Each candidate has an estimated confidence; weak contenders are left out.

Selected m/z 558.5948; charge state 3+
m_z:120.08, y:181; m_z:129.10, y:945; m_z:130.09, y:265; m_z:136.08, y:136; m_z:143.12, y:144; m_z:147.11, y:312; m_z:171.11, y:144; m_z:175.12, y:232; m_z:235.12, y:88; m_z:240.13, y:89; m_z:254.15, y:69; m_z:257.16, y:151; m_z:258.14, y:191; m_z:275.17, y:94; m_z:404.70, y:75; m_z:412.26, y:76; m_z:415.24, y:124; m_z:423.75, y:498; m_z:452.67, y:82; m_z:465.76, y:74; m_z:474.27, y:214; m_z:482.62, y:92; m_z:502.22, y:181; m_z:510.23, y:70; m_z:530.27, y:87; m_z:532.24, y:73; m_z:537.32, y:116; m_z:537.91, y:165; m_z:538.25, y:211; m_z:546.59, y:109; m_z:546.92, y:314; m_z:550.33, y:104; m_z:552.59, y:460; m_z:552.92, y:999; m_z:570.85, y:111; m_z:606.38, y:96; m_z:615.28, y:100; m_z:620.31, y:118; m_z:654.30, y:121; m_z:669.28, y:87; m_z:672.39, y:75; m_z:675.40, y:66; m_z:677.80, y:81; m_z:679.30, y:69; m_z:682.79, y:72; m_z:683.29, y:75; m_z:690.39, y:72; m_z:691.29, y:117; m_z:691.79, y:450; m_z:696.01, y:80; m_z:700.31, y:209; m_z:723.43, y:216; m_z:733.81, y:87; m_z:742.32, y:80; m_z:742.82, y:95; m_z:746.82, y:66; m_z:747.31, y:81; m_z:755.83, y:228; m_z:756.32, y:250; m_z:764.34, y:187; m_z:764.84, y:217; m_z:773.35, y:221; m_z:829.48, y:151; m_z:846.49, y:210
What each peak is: 129.10 y(1)-H2O, 130.09 y(1)-NH3, 136.08 Y immonium, 143.12 internal-GL-CO, 147.11 y(1), 171.11 internal-GL, 257.16 y(2)-H2O, 258.14 y(2)-NH3, 275.17 y(2), 452.67 y(7)(2+), 502.22 b(9)-NH3(2+), 552.59 parent-H2O(3+), 552.92 parent-NH3(3+), 615.28 y(10)-NH3(2+), 654.30 y(5), 679.30 y(11)-H2O(2+), 691.29 b(12)-H2O(2+), 691.79 b(12)-NH3(2+), 700.31 b(12)(2+), 755.83 b(13)-NH3(2+), 764.34 b(13)(2+), 764.84 y(13)-NH3(2+), 773.35 y(13)(2+)
ID: QGLETLKPDYSEQK + a calcium ion in place of two protons (+37.947 Da) (site open) [40%]
Measured neutral mass: 1672.763 Da

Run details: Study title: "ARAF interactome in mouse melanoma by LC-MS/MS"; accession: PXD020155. The specimen is from Mus musculus. Sample conditions: strain: NRAS-mutated mouse melanoma cells; material: cultured melanoma cells; medium: HAM F-12 with 10% fetal bovine serum; extract: anti-ARAF immunoprecipitation, on-bead tryptic digest. The enzyme used for digestion was trypsin. Spectra were recorded on Q Exactive HF-X using HCD fragmentation.